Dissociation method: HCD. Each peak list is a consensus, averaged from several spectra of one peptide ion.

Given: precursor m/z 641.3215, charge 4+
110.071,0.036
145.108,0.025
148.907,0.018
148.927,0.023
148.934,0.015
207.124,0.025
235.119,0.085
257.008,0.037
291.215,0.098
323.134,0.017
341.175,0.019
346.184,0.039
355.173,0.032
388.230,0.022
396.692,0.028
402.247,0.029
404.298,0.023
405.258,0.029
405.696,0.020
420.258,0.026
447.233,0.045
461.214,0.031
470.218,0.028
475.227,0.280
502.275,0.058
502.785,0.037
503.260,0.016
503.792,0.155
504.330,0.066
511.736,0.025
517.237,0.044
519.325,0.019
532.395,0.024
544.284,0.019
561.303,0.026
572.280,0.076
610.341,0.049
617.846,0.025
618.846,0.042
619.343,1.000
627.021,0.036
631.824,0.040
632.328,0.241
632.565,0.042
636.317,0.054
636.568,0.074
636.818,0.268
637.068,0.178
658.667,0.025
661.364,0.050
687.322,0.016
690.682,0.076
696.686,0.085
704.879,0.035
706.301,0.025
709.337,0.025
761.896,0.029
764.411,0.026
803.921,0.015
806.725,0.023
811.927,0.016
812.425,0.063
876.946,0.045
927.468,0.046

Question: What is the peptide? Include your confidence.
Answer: {"[iTRAQ4plex]-SNEPHTETNSSIDK[iTRAQ4plex]DDVNK[iTRAQ4plex]": 0.99}

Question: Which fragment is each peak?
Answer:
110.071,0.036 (imm. H)
145.108,0.025 (intact tag)
148.907,0.018 (none)
148.927,0.023 (none)
148.934,0.015 (none)
207.124,0.025 (internal-PH-CO)
235.119,0.085 (internal-PH)
257.008,0.037 (none)
291.215,0.098 (y1+)
323.134,0.017 (none)
341.175,0.019 (none)
346.184,0.039 (b2+)
355.173,0.032 (b5++)
388.230,0.022 (y2-NH3+)
396.692,0.028 (b6-H2O++)
402.247,0.029 (none)
404.298,0.023 (none)
405.258,0.029 (y2+)
405.696,0.020 (b6++)
420.258,0.026 (none)
447.233,0.045 (a3+)
461.214,0.031 (b7-H2O++)
470.218,0.028 (b7++)
475.227,0.280 (b3+)
502.275,0.058 (none)
502.785,0.037 (none)
503.260,0.016 (internal-DK[iTRAQ4plex]D)
503.792,0.155 (y6++)
504.330,0.066 (y3+)
511.736,0.025 (b8-H2O++)
517.237,0.044 (none)
519.325,0.019 (none)
532.395,0.024 (none)
544.284,0.019 (a4+)
561.303,0.026 (y7++)
572.280,0.076 (b4+)
610.341,0.049 (none)
617.846,0.025 (y8++)
618.846,0.042 (none)
619.343,1.000 (none)
627.021,0.036 (none)
631.824,0.040 (none)
632.328,0.241 (none)
632.565,0.042 (none)
636.317,0.054 (none)
636.568,0.074 (none)
636.818,0.268 (parent-H2O++++)
637.068,0.178 (parent-NH3++++)
658.667,0.025 (none)
661.364,0.050 (y9++)
687.322,0.016 (none)
690.682,0.076 (none)
696.686,0.085 (y16+++)
704.879,0.035 (y10++)
706.301,0.025 (none)
709.337,0.025 (b5+)
761.896,0.029 (y11++)
764.411,0.026 (none)
803.921,0.015 (none)
806.725,0.023 (none)
811.927,0.016 (none)
812.425,0.063 (y12++)
876.946,0.045 (y13++)
927.468,0.046 (y14++)

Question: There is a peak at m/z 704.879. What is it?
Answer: Peak m/z 704.879 -> y10++: the last 10 residues (SSIDKDDVNK), charge 2+.

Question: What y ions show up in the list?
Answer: y1, y2, y3, y6, y7, y8, y9, y10, y11, y12, y13, y14 and y16.

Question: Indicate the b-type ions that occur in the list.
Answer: b2, b3, b4, b5, b6 and b7.